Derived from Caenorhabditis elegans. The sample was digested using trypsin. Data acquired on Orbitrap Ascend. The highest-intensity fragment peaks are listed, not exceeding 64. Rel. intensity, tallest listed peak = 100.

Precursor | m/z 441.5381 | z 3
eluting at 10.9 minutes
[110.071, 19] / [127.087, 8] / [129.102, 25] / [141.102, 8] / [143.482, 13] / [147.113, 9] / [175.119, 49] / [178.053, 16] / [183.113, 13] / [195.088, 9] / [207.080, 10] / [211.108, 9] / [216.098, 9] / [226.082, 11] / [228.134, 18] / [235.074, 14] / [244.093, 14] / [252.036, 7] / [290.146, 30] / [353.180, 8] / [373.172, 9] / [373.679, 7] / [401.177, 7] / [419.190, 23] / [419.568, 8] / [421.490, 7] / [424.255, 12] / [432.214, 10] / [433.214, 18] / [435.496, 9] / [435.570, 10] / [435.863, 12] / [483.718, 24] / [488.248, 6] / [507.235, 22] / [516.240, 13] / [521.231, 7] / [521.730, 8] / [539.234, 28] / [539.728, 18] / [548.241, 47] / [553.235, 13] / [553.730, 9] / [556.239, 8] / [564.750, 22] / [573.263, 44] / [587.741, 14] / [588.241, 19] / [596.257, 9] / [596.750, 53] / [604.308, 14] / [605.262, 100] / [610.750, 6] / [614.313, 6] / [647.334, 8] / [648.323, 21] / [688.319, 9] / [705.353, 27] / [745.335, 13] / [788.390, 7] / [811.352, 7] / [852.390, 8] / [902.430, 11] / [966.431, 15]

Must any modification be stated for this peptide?
Yes, the peptide is modified: oxidation on M5 and carbamidomethylation on K7.

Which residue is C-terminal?
Arginine, i.e. R.

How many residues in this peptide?
Its length is 10 residues.

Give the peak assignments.
175.119 [y1]; 211.108 [b2-NH3]; 216.098 [internal NE-CO]; 226.082 [internal NE-H2O]; 228.134 [b2]; 244.093 [internal NE]; 290.146 [y2]; 353.180 [y5++]; 401.177 [y3-H2O]; 419.190 [y3]; 435.863 [p-NH3+++]; 483.718 [y7++]; 516.240 [y8-CH4SO++]; 539.234 [y8-H2O++]; 539.728 [y8-NH3++]; 548.241 [y8++]; 573.263 [y9-CH4SO++]; 596.257 [y9-H2O++]; 596.750 [y9-NH3++]; 604.308 [y4]; 605.262 [y9++]; 705.353 [y5]; 788.390 [y6-CH4SO]; 852.390 [y6]; 902.430 [y7-CH4SO]; 966.431 [y7]

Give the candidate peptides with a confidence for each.
#1 INENM[+15.9949]TK[+57.0215]EDR [highly likely]

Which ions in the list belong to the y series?
y1, y2, y3, y4, y5, y6, y7, y8 and y9.

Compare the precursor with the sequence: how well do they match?
The m/z calculates to 441.5384, so the error is -0.6 ppm.

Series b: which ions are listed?
b2.

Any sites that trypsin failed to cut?
No.